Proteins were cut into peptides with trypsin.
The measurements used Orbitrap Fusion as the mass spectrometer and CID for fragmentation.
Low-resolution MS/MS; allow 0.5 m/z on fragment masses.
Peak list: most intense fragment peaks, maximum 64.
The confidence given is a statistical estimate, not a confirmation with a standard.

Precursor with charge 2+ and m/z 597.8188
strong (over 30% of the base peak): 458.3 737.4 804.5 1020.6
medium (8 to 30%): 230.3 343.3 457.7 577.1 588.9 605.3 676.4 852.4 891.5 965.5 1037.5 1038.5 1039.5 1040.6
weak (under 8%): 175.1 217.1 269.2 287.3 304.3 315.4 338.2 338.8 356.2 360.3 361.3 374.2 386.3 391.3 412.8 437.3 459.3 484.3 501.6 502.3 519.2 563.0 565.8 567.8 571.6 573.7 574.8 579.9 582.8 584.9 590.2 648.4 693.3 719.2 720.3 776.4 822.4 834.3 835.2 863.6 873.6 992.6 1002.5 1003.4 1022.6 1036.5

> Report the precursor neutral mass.
Neutral mass: 1193.623 Da; formula: (m/z − 1.00728) × 2.

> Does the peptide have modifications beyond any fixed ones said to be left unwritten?
Yes, this peptide carries a TMT 6/10/11-plex tag on the N-terminus.

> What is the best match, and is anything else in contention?
  [TMT6plex]-LDFAQSER, probability 99%

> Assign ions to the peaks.
175.1 -> y1 | 315.4 -> a1 | 343.3 -> b1 | 374.2 -> y3-NH3 | 391.3 -> y3 | 458.3 -> b2 | 459.3 -> b2 M+1 | 519.2 -> y4 | 588.9 -> p-H2O++ | 590.2 -> y5 | 605.3 -> b3 | 676.4 -> b4 | 720.3 -> y6-NH3 | 737.4 -> y6 | 804.5 -> b5 | 852.4 -> y7 | 873.6 -> b6-H2O | 891.5 -> b6 | 992.6 -> a7 | 1002.5 -> b7-H2O | 1020.6 -> b7

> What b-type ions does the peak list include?
b1, b2, b3, b4, b5, b6 and b7.

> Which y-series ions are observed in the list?
y1, y3, y4, y5, y6 and y7.